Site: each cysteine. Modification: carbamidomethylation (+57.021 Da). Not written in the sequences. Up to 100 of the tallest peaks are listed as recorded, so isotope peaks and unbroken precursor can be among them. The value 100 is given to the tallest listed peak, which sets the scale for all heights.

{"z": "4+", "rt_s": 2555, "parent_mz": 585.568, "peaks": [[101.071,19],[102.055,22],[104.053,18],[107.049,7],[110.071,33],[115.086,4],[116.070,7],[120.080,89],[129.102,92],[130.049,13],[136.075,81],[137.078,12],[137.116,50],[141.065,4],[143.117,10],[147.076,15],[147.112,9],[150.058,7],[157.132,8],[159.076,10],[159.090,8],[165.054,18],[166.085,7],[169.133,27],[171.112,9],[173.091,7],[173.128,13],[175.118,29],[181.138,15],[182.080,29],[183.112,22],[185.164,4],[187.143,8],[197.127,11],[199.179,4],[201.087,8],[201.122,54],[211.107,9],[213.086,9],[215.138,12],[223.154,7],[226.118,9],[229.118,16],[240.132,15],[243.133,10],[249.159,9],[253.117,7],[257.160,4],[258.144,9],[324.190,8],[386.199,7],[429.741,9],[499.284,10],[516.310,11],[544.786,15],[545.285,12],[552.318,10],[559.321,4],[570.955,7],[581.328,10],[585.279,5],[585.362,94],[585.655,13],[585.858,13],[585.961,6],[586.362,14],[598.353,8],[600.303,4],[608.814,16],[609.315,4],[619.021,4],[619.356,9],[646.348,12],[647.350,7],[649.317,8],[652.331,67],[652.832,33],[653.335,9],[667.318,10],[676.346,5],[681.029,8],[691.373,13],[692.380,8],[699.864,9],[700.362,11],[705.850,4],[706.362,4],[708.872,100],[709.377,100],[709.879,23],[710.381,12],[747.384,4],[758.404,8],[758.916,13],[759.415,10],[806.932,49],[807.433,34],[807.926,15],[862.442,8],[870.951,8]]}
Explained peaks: 101.07 is immonium Q | 102.06 is a1 | 175.12 is y1 | 201.12 is a2 | 211.11 is b2-H2O | 229.12 is b2 | 324.19 is b3-H2O | 386.20 is y3-NH3 | 429.74 is y7++ | 499.28 is y4-NH3 | 516.31 is y4 | 544.79 is y9++ | 545.29 is y9++ isotope | 581.33 is b5-H2O | 600.30 is y10-NH3++ | 608.81 is y10++ | 609.32 is y10++ isotope | 646.35 is b17+++ | 652.33 is y11++ | 652.83 is y11++ isotope | 653.34 is y11++ 2nd isotope | 699.86 is y12-H2O++ | 700.36 is y12-NH3++ | 708.87 is y12++ | 709.38 is b6-H2O | 710.38 is b6-H2O isotope | 758.40 is y13++ | 806.93 is y14++ | 807.43 is y14++ isotope | 862.44 is y15-NH3++ | 870.95 is y15++
Proposed peptide: EVLEKQPVLSQTEARDLVER
Reliability: 0.99
Calculated monoisotopic mass: 2338.2492 Da
Cleavages seen: 12 of 19
Protein: Proteasome subunit beta type-4 (PSMB4, P28070)
Protein positions: 197-216
Precursor neutral mass: 2338.243 Da
Order taken from the database: E1-V2, L3-K5, T12-E13, A14-D16, V18-E19

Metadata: Species sampled: Homo sapiens. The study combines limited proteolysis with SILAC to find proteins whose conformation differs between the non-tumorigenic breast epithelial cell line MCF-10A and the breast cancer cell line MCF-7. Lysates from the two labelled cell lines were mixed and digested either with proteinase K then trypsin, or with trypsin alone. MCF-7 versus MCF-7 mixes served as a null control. Recorded for this sample: material: cell lysate; method: SILAC, Q Exactive; silac pair: MCF-10A vs MCF-7. Cleavage enzyme: trypsin. Fragmentation technique: HCD.